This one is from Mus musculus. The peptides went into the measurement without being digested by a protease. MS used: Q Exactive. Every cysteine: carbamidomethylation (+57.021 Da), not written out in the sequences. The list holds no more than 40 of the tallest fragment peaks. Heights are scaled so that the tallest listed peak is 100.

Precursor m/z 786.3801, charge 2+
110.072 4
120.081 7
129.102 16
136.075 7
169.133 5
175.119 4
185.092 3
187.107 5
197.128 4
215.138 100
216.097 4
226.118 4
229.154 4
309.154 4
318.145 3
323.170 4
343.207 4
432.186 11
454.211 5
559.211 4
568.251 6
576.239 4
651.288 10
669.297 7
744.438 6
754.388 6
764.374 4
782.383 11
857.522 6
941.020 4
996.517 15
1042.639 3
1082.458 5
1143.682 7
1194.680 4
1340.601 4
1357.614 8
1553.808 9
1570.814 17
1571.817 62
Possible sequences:
#1 GSPGYNPPQMNTLPV (prob. 60%)
#2 another sequence or form (prob. 40%)
Precursor neutral mass: 1570.746 Da
Matched peaks:
110.072 4 n/a
120.081 7 n/a
129.102 16 n/a
136.075 7 immonium Y
169.133 5 n/a
175.119 4 n/a
185.092 3 n/a
187.107 5 n/a
197.128 4 y2-H2O
215.138 100 y2
216.097 4 n/a
226.118 4 n/a
229.154 4 n/a
309.154 4 internal NPP
318.145 3 internal PGY
323.170 4 internal PPQ
343.207 4 n/a
432.186 11 internal PGYN
454.211 5 internal PPQM
559.211 4 b6-NH3
568.251 6 internal PPQMN
576.239 4 b6
651.288 10 n/a
669.297 7 n/a
744.438 6 n/a
754.388 6 n/a
764.374 4 n/a
782.383 11 n/a
857.522 6 n/a
941.020 4 n/a
996.517 15 y9
1042.639 3 n/a
1082.458 5 n/a
1143.682 7 n/a
1194.680 4 n/a
1340.601 4 b13-NH3
1357.614 8 b13
1553.808 9 n/a
1570.814 17 n/a
1571.817 62 n/a